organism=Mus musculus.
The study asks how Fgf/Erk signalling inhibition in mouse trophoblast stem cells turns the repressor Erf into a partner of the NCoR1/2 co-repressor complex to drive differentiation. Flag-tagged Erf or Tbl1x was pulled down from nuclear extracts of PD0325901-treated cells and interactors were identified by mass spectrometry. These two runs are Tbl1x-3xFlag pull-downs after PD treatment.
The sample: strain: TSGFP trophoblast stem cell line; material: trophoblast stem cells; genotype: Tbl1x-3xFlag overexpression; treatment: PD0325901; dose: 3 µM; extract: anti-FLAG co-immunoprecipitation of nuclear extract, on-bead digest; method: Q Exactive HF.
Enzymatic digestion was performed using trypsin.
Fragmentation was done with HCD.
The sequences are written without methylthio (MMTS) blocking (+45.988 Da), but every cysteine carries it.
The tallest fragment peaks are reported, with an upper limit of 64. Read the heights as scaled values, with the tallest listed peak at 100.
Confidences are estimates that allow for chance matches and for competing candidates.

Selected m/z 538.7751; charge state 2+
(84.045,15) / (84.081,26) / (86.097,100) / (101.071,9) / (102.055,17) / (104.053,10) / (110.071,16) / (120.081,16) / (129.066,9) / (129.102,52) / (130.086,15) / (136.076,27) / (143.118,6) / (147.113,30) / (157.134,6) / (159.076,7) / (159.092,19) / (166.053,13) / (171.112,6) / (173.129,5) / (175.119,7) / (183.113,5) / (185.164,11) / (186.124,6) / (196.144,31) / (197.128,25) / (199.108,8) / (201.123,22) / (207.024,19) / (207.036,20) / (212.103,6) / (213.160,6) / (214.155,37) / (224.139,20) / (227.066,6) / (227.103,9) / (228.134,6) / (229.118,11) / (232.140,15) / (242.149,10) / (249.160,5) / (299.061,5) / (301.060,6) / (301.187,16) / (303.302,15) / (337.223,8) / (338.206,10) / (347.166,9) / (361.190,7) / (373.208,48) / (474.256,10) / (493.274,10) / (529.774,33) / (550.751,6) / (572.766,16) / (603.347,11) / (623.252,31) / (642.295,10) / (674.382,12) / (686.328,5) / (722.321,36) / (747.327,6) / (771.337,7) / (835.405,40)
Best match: QIIVCTPEK
Conf.: firm, 99%
Modified residues: only the fixed ones | Precursor error: -4.6 ppm | Intensity explained: 57% | Protein match: U5 small nuclear ribonucleoprotein 200 kDa helicase (Snrnp200, Q6P4T2) | Position in protein: 584-592 | Observed mass: 1075.536 Da | Peptide ends: one end was not made by the enzyme
Peak labels:
(84.045,15) "imm E-H2O" / (84.081,26) "imm K-NH3" / (86.097,100) "imm L/I" / (101.071,9) "a1" / (102.055,17) "imm E" / (104.053,10) "n/a" / (110.071,16) "n/a" / (120.081,16) "n/a" / (129.066,9) "n/a" / (129.102,52) "y1-H2O" / (130.086,15) "y1-NH3" / (136.076,27) "n/a" / (143.118,6) "n/a" / (147.113,30) "y1" / (157.134,6) "n/a" / (159.076,7) "n/a" / (159.092,19) "n/a" / (166.053,13) "n/a" / (171.112,6) "int. TP-CO" / (173.129,5) "n/a" / (175.119,7) "n/a" / (183.113,5) "n/a" / (185.164,11) "int. IV-CO" / (186.124,6) "n/a" / (196.144,31) "n/a" / (197.128,25) "n/a" / (199.108,8) "int. TP" / (201.123,22) "n/a" / (207.024,19) "n/a" / (207.036,20) "n/a" / (212.103,6) "n/a" / (213.160,6) "int. IV" / (214.155,37) "a2" / (224.139,20) "b2-H2O" / (227.066,6) "n/a" / (227.103,9) "int. PE" / (228.134,6) "n/a" / (229.118,11) "y4-NH3^2" / (232.140,15) "n/a" / (242.149,10) "b2" / (249.160,5) "n/a" / (299.061,5) "n/a" / (301.060,6) "n/a" / (301.187,16) "n/a" / (303.302,15) "n/a" / (337.223,8) "b3-H2O" / (338.206,10) "b3-NH3" / (347.166,9) "n/a" / (361.190,7) "n/a" / (373.208,48) "y3" / (474.256,10) "y4" / (493.274,10) "n/a" / (529.774,33) "parent-H2O^2" / (550.751,6) "n/a" / (572.766,16) "n/a" / (603.347,11) "n/a" / (623.252,31) "y5" / (642.295,10) "n/a" / (674.382,12) "n/a" / (686.328,5) "n/a" / (722.321,36) "y6" / (747.327,6) "n/a" / (771.337,7) "n/a" / (835.405,40) "y7"